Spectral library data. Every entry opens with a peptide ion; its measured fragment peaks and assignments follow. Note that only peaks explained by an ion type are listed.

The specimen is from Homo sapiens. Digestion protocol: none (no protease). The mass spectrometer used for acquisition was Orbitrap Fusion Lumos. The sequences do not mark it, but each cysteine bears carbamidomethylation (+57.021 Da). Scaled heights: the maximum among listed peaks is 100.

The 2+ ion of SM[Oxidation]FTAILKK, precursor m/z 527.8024
120.0806	2	immonium F
129.1021	13	y1-H2O
130.0859	2	y1-NH3
147.1126	6	y1
171.0764	6	b2-CH4SO
235.0741	16	b2
257.1964	1	y2-H2O
275.2074	6	y2
286.1755	1	int. TAI
318.1442	2	b3-CH4SO
382.1421	3	b3
388.2906	5	y3
399.2586	1	int. TAIL
433.2434	2	int. FTAI
465.1801	1	b4-H2O
483.1892	1	b4
501.3741	2	y4
536.2164	2	b5-H2O
554.2274	2	b5
572.4123	7	y5
649.3002	2	b6-H2O
667.3102	2	b6
673.4595	19	y6
780.3975	1	b7
802.5148	4	y7-H2O
820.5277	72	y7
967.5607	10	y8
1054.5927	100	precursor
Conf.: near certain

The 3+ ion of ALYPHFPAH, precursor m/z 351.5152
110.0712	39	immonium H
120.0803	7	immonium F
136.0756	43	immonium Y
156.0764	64	y1
157.1332	46	a2
185.1279	6	b2
207.1243	9	int. PH-CO
217.1327	4	int. FP-CO
227.1136	14	y2
233.1273	4	int. YP-CO
235.1185	42	int. PH
245.1275	4	int. FP
257.1394	13	int. HF-CO
261.1231	3	int. YP
285.1342	18	int. HF
324.1657	58	y3
382.1866	11	int. PHF
398.1829	5	int. YPH
434.7069	4	y7++
453.2224	19	y4-H2O
471.2334	40	y4
550.2758	9	int. PHFPA
608.2936	100	y5
705.3444	59	y6
Conf.: near certain